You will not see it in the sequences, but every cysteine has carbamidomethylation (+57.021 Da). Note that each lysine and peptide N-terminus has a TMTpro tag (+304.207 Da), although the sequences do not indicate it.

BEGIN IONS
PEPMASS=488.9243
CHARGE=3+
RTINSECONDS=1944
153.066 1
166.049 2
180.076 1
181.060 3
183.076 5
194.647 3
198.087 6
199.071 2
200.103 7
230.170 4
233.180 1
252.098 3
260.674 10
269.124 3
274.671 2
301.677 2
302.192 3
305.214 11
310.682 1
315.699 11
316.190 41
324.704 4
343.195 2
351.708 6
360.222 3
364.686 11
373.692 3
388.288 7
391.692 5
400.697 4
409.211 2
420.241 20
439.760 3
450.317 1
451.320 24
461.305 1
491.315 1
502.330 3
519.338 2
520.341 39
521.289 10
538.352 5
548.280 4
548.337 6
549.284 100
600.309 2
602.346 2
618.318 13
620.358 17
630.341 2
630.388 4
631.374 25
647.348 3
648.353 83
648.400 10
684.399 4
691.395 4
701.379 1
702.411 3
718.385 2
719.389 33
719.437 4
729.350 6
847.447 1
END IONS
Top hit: DEVAQS(+79.97)K (0.99)
Matched intensity: 70%; Cleavages seen: 6 of 6; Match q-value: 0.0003; Source protein: Ankyrin repeat domain-containing protein 6 (ANKRD6, Q9Y2G4); Position in protein: 293-299; Organism: Homo sapiens; Observed mass: 1463.751 Da; Stretches of unproven order: none
Assigned peaks: [(451.32, "y(1)"), (618.32, "y(2)"), (373.69, "y(3)(2+)"), (409.21, "y(4)(2+)"), (420.24, "b(1)"), (549.28, "b(2)"), (648.35, "b(3)"), (719.39, "b(4)"), (847.45, "b(5)"), (520.34, "y(2)-H3PO4"), (600.31, "y(2)-H2O"), (260.67, "y(2)-H3PO4(2+)"), (648.40, "y(3)-H3PO4"), (729.35, "y(3)-NH3"), (324.70, "y(3)-H3PO4(2+)"), (364.69, "y(3)-H2O(2+)"), (719.44, "y(4)-H3PO4"), (360.22, "y(4)-H3PO4(2+)"), (400.70, "y(4)-NH3(2+)"), (630.34, "b(3)-H2O"), (701.38, "b(4)-H2O"), (521.29, "a(2)"), (620.36, "a(3)"), (691.40, "a(4)"), (200.10, "internal AQ"), (305.21, "tag ion")]

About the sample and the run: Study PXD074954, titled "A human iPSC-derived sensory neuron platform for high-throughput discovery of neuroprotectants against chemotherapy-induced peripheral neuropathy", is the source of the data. The sample derives from Homo sapiens. Conditions of this sample: run type: fraction series; extract: Fe-NTA phosphopeptide enrichment; fraction: 9. Proteolysis: trypsin. For these measurements the instrument was Orbitrap Ascend and fragmentation was done by HCD.